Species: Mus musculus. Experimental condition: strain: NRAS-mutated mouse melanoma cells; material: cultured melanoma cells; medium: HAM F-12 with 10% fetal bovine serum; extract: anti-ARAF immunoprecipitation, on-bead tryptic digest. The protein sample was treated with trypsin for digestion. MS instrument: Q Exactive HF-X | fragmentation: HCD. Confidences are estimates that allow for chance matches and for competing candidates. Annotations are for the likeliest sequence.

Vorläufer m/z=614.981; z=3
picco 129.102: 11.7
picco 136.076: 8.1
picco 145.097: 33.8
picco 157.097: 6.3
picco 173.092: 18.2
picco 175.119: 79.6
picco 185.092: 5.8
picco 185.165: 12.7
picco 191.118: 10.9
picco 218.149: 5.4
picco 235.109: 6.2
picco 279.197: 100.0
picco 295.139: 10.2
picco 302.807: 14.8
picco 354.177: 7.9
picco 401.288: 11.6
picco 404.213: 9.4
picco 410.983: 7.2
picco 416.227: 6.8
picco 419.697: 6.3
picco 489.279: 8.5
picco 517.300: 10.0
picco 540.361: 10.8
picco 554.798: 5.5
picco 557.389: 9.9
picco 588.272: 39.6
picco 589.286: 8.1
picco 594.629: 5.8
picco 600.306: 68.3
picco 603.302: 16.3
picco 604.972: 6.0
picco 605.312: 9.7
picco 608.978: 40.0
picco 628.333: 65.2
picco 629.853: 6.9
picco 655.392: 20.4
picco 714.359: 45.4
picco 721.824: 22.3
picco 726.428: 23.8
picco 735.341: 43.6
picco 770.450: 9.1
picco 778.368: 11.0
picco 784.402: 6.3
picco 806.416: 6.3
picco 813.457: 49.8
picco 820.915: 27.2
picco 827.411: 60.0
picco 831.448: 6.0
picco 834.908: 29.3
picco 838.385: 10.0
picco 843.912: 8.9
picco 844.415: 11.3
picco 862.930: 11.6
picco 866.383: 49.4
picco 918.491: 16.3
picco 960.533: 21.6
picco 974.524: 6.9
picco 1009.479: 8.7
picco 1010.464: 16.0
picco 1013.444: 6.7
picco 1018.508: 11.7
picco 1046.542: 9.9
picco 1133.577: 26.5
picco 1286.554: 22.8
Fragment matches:
| m/z | ion |
|---|---|
| 145.097 | a2 |
| 173.092 | b2 |
| 175.119 | y1 |
| 235.109 | internal FS |
| 279.197 | y4²⁺ |
| 401.288 | y3 |
| 416.227 | b4 |
| 489.279 | y8²⁺ |
| 540.361 | y4-NH3 |
| 554.798 | y9²⁺ |
| 557.389 | y4 |
| 588.272 | b6 |
| 608.978 | parent-H2O³⁺ |
| 628.333 | y10²⁺ |
| 655.392 | y5-NH3 |
| 714.359 | y12²⁺ |
| 721.824 | b13²⁺ |
| 726.428 | y6-NH3 |
| 735.341 | b7 |
| 778.368 | b14²⁺ |
| 813.457 | y7-NH3 |
| 827.411 | y14-NH3²⁺ |
| 834.908 | b15²⁺ |
| 838.385 | a8 |
| 862.930 | y15-NH3²⁺ |
| 866.383 | b8 |
| 960.533 | y8-NH3 |
| 1013.444 | b9 |
| 1286.554 | b12 |
Proposed peptide: TASRGDFMFSADRLIR
Reliability: very strong
Modifications: none
Backbone bonds with an ion: 10 of 15
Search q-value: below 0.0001
Protein: Uracil phosphoribosyltransferase homolog (Uprt, B1AVZ0)
Position in protein: 131-146
Observed mass: 1841.921 Da
Residues the ladder does not order: T1-A2, S3-R4, G5-D6, S10-D12